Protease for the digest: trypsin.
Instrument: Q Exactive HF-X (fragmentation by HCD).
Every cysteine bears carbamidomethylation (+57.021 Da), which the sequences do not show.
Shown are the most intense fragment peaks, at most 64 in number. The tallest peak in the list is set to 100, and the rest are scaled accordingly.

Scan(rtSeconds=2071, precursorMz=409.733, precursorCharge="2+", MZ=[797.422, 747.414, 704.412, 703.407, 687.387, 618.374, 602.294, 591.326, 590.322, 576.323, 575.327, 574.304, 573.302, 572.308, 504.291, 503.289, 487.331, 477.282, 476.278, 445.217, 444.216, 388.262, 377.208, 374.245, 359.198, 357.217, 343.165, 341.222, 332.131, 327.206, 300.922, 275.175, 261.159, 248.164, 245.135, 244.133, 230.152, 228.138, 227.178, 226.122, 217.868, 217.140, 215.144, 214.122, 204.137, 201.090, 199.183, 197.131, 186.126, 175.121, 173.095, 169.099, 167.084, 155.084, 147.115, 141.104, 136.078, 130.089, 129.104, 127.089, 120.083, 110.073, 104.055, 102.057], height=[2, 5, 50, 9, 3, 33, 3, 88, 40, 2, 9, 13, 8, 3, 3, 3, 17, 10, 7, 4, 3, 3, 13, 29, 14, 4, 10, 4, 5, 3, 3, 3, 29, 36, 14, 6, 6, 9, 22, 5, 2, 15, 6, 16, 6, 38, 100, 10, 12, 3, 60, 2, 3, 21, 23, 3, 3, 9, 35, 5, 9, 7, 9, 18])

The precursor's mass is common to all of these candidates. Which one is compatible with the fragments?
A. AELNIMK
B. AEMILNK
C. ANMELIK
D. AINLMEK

It's B: AEMILNK. The b and y ion matches total 4 for A, 9 for B, 2 for C and 2 for D.

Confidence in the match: almost certain, 99%
Ions assigned: {"102.057": "immonium E", "104.055": "immonium M", "129.104": "y1-H2O", "130.089": "y1-NH3", "147.115": "y1", "173.095": "a2", "201.090": "b2", "244.133": "y2-NH3", "261.159": "y2", "332.131": "b3", "341.222": "internal ILN", "357.217": "y3-NH3", "374.245": "y3", "445.217": "b4", "487.331": "y4", "618.374": "y5", "747.414": "y6"}